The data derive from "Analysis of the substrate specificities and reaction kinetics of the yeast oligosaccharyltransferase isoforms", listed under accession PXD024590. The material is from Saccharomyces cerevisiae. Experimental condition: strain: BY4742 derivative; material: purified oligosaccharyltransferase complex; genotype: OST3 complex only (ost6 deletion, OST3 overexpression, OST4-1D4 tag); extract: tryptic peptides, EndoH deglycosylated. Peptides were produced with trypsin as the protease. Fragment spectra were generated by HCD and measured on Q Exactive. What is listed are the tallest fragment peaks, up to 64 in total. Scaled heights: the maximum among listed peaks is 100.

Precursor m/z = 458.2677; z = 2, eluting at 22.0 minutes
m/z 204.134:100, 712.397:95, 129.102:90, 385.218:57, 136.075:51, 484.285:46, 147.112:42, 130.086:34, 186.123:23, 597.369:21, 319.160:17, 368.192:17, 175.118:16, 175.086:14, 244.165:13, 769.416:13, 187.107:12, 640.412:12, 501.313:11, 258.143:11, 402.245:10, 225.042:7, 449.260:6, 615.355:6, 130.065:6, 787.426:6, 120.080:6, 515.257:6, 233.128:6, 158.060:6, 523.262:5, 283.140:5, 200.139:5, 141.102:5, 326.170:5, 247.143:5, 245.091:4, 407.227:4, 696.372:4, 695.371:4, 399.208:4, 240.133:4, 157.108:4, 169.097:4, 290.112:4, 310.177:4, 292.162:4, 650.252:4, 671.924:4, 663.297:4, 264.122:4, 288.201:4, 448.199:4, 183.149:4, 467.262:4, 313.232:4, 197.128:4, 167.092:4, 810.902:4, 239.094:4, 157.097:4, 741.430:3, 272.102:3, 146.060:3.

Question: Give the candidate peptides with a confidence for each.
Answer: RLDVIDGK
Confidence in the match: firm, 99%

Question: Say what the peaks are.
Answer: 147.112 is y1 +K, 204.134 is y2 +G, 319.160 is y3 +D, 385.218 is b3 +RLD, 484.285 is b4 +V, 597.369 is b5 +I, 712.397 is b6 +D, 769.416 is b7 +G, 129.102 is y1-H2O, 130.086 is y1-NH3, 186.123 is y2-H2O, 187.107 is y2-NH3, 368.192 is b3-NH3, 467.262 is b4-NH3, 695.371 is b6-NH3, 449.260 is p-H2O(2+)

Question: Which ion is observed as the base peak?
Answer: mz=204.134; ion=y2; description=the last 2 residues (GK), charge 1+

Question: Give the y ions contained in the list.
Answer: y1, y2 and y3.

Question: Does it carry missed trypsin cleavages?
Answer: n = 1; after R1.

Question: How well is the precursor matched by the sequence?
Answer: The error is +2.5 ppm relative to the theoretical m/z of 458.2665.